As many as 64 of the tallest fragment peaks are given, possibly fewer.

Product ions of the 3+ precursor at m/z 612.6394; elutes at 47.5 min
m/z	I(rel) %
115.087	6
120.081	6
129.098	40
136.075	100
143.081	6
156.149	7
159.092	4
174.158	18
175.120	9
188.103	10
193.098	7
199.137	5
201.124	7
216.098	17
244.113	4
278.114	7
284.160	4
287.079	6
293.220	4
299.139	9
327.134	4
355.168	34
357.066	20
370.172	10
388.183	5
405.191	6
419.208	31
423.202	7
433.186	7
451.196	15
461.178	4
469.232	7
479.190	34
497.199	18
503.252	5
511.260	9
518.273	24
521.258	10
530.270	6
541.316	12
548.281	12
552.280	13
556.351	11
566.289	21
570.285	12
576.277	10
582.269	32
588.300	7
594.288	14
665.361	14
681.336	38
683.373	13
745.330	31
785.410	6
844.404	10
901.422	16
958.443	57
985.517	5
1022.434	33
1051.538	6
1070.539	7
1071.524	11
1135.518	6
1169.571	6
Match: NTATVTLLGGYYYPM[+15.9949]R [0.80]; NTATVTLLGGYYYP[+15.9949]MR [0.15]
Measured neutral mass: 1834.896 Da
Marked peaks for the leading candidate: 136.075 (immonium Y) | 175.120 (y1) | 188.103 (a2) | 216.098 (b2) | 278.114 (GGY internal) | 370.172 (b4-H2O) | 388.183 (b4) | 419.208 (y3) | 469.232 (b5-H2O) | 518.273 (y4-CH4SO) | 570.285 (b6-H2O) | 582.269 (y4) | 588.300 (b6) | 681.336 (y5-CH4SO) | 683.373 (b7-H2O) | 745.330 (y5) | 844.404 (y6-CH4SO) | 901.422 (y7-CH4SO) | 958.443 (y8-CH4SO) | 1022.434 (y8) | 1071.524 (y9-CH4SO) | 1135.518 (y9)

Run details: Cleavage enzyme: trypsin.